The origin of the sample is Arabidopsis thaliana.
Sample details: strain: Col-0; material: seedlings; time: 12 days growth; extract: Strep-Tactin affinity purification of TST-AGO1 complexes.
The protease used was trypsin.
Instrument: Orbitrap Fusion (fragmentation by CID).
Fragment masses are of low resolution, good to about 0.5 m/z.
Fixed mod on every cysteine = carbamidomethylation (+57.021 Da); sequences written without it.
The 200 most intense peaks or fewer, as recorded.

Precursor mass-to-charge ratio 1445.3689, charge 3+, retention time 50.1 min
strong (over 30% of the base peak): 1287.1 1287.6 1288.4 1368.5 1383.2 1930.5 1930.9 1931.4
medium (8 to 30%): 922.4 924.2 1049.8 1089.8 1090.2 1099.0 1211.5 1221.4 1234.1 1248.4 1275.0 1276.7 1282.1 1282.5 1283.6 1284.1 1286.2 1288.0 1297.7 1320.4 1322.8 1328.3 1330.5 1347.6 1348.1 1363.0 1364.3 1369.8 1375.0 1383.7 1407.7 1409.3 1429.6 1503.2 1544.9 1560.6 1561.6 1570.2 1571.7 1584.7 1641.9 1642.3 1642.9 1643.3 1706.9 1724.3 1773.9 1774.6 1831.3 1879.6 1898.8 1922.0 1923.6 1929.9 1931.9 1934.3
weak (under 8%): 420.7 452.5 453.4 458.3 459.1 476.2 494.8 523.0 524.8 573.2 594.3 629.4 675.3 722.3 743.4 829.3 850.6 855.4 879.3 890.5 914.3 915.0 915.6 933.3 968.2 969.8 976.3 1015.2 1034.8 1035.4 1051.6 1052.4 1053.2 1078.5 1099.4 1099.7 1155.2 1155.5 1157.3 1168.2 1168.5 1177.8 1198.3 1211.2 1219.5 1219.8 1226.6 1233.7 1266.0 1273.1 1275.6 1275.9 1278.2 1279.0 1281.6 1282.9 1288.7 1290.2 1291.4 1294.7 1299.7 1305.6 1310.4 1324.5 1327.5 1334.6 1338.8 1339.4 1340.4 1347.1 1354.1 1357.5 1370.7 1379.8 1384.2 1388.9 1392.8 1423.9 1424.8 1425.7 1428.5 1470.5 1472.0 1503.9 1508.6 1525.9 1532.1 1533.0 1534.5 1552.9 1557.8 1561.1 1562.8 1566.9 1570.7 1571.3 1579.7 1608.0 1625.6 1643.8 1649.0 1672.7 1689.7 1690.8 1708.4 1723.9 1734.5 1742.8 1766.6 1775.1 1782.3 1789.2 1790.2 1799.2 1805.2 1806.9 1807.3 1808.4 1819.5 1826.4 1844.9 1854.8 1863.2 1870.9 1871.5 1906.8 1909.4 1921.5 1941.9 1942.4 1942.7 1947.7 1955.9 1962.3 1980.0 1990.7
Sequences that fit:
#1 TMSGVPTNTYYNLQAQQQLQLQHQQQQQQAQQAAGGYR (0.90)
Modified residues: none
Formula: C183H285N59O62S
Calculated monoisotopic mass: 4333.0683 Da
Matched intensity: 21%
Neutral mass: 4333.085 Da
Peaks accounted for:
b5: 476.2
y6: 594.3
y7: 722.3
y24^3+: 922.4
y33^3+: 1287.1
y12-H2O: 1287.6
y12: 1305.6
y34^3+: 1320.4
y23^2+: 1347.6
y36^3+: 1368.5
y26^2+: 1503.2
y27^2+: 1560.6
b27-H2O^2+: 1570.2
b14: 1570.7
y28^2+: 1642.3
b28^2+: 1643.3
y30^2+: 1773.9
y31^2+: 1831.3
y33^2+: 1929.9